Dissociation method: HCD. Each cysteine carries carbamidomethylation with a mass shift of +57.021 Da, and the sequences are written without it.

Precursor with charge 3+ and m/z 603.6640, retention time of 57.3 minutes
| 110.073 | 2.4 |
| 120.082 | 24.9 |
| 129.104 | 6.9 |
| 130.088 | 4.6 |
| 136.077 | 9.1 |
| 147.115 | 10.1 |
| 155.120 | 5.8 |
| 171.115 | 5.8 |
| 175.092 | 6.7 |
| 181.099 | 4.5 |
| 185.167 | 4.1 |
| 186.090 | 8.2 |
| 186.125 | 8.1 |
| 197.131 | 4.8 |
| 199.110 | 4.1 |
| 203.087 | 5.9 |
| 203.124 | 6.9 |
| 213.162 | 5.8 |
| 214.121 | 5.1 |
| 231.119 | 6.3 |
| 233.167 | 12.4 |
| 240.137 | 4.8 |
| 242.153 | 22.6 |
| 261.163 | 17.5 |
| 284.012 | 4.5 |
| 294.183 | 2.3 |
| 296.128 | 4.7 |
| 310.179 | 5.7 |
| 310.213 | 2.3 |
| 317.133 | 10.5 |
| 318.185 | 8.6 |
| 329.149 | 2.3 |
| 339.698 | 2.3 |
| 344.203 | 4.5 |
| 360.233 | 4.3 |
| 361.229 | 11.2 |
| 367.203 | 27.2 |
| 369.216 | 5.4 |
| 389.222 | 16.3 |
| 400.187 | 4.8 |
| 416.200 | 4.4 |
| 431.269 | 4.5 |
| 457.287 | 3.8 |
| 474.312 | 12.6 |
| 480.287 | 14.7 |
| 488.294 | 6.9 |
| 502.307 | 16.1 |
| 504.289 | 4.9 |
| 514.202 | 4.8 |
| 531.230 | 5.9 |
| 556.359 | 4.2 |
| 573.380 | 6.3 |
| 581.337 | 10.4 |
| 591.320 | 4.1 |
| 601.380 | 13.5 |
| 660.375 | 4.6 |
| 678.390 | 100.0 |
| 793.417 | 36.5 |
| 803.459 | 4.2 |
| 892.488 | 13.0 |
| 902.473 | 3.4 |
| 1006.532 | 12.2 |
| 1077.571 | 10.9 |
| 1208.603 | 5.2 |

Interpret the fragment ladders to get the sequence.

The precursor's neutral mass is 1807.970 Da, given m/z 603.6640 and charge 3+.

y ions read from the C-terminal end; the starting point is water plus a proton (19.018):
y1 147.115: +128.097 = K
y2 310.179: +163.064 = Y
y3 367.203: +57.024 = G
y4 480.287: +113.084 = L/I
y5 581.337: +101.050 = T
y6 678.390: +97.053 = P
y7 793.417: +115.027 = D
y8 892.488: +99.071 = V
y9 1006.532: +114.044 = N
y10 1077.571: +71.039 = A
y11 1208.603: +131.032 = M
End of the y ladder to MH+: 600.37 = an unresolved gap

The b ions, taken from the N-terminus, build up from a proton (1.007):
b? 242.153: +241.146 = a gap that fits L/I + Q (order open)
b? 389.222: +147.069 = F
b? 502.307: +113.085 = L/I
b? 601.380: +99.073 = V
b? 803.459: +202.079 = a gap that fits A + M, or T + T (order open)

Combined: (241.146 Da)FLVMANVDPTLGYK. These steps give only the mass of each gap. L = Leu or Ile.

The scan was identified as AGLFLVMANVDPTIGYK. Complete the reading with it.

241.146 = AGL (calculated 241.143)
Peptide mass: 1807.954 Da (calculated).

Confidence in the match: 99%
Assigned peaks:
678.390	y6
793.417	y7
367.203	y3
120.082	Imm-F
242.153	b3
261.163	internal LF
389.222	b4
502.307	b5
480.287	y4
601.380	b6
892.488	y8
474.312	a5
233.167	internal LF-CO
1006.532	y9
361.229	a4
1077.571	y10
317.133	internal MAN
581.337	y5
147.115	y1
136.077	Imm-Y
318.185	internal GLF
186.090	internal AN
186.125	internal NV-CO
203.124	internal VM-CO
129.104	y1-H2O
175.092	internal MA-CO
573.380	a6
231.119	internal VM
203.087	internal MA
213.162	internal LV
171.115	internal GL
310.179	y2
369.216	internal PTIG
1208.603	y11
214.121	internal NV
400.187	internal ANVD
660.375	y6-H2O
130.088	y1-NH3
431.269	internal GLFL
344.203	internal LVM
181.099	internal PT-H2O
416.200	internal VMAN
360.233	internal FLV
803.459	b8
199.110	internal PT
185.167	internal LV-CO
339.698	y6++
329.149	internal NVD